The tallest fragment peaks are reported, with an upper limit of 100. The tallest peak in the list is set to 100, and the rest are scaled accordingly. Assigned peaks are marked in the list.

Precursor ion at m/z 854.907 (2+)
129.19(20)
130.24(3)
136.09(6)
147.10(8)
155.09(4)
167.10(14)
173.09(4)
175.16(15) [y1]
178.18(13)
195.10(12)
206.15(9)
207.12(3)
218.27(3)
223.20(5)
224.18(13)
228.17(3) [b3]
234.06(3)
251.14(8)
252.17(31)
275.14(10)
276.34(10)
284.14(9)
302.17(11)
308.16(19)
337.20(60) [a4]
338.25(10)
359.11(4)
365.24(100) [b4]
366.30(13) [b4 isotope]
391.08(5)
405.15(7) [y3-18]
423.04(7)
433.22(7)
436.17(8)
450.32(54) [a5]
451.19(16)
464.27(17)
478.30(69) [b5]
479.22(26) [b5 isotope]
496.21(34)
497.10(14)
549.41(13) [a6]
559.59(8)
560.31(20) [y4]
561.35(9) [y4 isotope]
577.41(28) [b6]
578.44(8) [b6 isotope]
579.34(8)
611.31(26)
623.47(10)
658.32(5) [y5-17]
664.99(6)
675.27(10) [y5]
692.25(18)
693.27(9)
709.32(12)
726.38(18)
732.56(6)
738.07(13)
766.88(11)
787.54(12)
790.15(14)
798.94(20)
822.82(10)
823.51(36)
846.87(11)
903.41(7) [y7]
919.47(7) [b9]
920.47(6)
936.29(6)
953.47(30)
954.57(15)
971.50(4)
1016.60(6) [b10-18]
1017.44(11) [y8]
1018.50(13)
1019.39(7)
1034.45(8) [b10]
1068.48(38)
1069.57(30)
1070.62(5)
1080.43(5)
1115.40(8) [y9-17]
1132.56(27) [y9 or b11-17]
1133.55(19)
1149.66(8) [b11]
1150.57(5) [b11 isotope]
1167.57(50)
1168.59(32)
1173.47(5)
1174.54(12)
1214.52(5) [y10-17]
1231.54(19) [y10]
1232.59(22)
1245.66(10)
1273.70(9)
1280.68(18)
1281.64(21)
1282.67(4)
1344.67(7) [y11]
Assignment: IGGHLVDNIDDHM[Oxidation]TR, almost certain
Modified residues: oxidation on M13
Elemental formula: C70H113N23O25S
Explained intensity: 37%
Cleavages seen: 10 of 14
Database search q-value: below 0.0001
From protein: 3-oxoacyl-(Acyl-carrier-protein) synthase 1 KasA (kasA, I7FPP0)
Organism: Mycolicibacterium smegmatis
Stretches of unproven order: I1-G3, H12-T14

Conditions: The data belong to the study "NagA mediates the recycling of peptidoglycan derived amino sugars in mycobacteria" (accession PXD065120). Material from Mycolicibacterium smegmatis was analysed. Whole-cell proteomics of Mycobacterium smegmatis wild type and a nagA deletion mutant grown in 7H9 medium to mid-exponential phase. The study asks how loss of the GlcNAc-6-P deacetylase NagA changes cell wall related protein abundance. Sample conditions: material: whole cells; medium: Middlebrook 7H9; time: mid-exponential phase (OD600 0.8); genotype: wild type. Cleaved with trypsin. Instrument: Orbitrap Fusion. Fragment tolerance: 0.5 m/z.